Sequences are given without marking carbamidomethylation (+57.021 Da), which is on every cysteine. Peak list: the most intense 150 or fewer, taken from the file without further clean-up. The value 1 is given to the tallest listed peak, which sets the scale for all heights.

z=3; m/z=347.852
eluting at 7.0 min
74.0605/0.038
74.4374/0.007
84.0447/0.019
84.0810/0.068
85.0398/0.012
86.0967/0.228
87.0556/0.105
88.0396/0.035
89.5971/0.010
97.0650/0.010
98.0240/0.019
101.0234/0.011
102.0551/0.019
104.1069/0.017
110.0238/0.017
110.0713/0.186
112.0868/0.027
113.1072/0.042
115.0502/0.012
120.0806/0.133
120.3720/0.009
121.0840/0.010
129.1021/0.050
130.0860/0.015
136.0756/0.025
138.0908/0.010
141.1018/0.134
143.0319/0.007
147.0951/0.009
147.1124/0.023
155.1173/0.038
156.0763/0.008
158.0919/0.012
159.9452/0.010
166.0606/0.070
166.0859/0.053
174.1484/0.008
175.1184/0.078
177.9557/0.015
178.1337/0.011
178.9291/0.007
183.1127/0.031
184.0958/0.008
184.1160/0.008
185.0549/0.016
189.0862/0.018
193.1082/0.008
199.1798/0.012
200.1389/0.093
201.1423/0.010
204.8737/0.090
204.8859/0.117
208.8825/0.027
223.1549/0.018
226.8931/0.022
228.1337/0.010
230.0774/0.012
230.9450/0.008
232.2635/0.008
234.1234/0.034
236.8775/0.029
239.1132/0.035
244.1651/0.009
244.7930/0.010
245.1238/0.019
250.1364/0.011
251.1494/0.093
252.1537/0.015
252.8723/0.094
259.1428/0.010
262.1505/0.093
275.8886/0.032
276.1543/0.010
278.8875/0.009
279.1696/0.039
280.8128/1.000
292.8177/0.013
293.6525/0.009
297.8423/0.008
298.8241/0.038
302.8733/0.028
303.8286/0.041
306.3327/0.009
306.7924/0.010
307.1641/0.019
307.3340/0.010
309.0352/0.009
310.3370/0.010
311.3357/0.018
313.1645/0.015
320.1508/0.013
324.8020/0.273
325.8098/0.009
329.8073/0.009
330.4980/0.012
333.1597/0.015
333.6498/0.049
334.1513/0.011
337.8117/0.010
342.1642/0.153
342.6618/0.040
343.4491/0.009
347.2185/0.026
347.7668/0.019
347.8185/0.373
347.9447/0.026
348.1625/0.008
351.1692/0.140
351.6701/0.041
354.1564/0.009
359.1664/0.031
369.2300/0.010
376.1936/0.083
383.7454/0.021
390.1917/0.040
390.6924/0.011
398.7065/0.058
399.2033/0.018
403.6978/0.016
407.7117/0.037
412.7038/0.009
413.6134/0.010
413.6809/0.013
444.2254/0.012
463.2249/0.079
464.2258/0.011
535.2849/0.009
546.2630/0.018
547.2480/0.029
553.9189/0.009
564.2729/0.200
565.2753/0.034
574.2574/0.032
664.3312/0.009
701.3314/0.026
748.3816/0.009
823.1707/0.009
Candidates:
- NLIHTSNSR (confident, 99%)
Modifications: none
Explained intensity: 31%
Bonds covered: 7 of 8
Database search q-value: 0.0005
Protein match: Basement membrane-specific heparan sulfate proteoglycan core protein (Hspg2, Q05793)
Residues: 1749-1757
Organism: Mus musculus
Neutral mass: 1040.534 Da
Order not shown by the fragments: N1-L2
Peak assignments: 74.06 T immonium, 86.10 L/I immonium, 87.06 a1, 110.07 H immonium, 112.09 R-NH3 immonium, 158.09 y1-NH3, 175.12 y1, 200.14 a2, 201.14 a2 M+1, 228.13 b2, 245.12 y2-NH3, 262.15 y2, 342.16 y6-H2O²⁺, 351.17 y6²⁺, 351.67 y6²⁺ M+1, 359.17 y3-NH3, 376.19 y3, 398.71 y7-H2O²⁺, 407.71 y7²⁺, 463.22 y4, 464.23 y4 M+1, 546.26 y5-H2O, 547.25 y5-NH3, 564.27 y5, 565.28 y5 M+1, 701.33 y6

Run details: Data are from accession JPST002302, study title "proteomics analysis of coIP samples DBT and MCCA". Sampled organism(s): Mus musculus. The digest was prepared with trypsin. Instrument used: Q Exactive. Fragmentation used: HCD.